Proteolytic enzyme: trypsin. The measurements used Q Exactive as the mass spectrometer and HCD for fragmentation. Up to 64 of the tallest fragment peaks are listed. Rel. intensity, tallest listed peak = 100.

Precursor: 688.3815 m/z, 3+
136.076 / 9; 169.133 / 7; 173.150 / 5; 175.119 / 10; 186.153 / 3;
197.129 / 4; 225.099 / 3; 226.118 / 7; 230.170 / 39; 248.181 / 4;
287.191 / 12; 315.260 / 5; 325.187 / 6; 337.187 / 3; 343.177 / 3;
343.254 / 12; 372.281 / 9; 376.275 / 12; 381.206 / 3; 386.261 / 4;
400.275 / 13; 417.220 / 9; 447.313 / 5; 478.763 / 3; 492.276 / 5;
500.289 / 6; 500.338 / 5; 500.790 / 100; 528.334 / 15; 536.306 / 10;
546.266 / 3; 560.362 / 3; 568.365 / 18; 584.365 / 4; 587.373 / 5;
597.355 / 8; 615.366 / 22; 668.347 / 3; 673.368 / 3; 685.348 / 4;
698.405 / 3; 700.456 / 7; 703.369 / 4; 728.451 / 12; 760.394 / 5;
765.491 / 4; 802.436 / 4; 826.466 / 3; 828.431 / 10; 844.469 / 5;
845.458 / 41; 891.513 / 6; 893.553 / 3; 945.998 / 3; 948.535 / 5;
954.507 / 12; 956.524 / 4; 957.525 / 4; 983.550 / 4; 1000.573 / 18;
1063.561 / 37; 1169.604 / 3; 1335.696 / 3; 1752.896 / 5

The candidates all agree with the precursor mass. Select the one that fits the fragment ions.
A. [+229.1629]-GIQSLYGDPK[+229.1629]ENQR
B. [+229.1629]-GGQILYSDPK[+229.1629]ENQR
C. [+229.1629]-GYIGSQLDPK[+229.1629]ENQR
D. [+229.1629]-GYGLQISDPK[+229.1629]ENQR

Answer: A, [+229.1629]-GIQSLYGDPK[+229.1629]ENQR. Matched b and y fragment ions: 15 for A, 8 for B, 8 for C and 8 for D.

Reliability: 0.99
Matched peaks:
ion	m/z
imm(Y)	136.08
y1	175.12
tag ion	230.17
b1	287.19
a2	372.28
b2	400.28
y3	417.22
y6-NH3(2+)	492.28
a3	500.34
y6(2+)	500.79
b3	528.33
y4	546.27
a4	587.37
b4-H2O	597.36
b4	615.37
y9(2+)	668.35
int. PK[+229.1629]EN	698.41
a5	700.46
b5	728.45
int. PK[+229.1629]ENQ	826.47
b6	891.51
b7	948.54
y6-NH3	983.55
y6	1000.57
b8	1063.56
y9	1335.70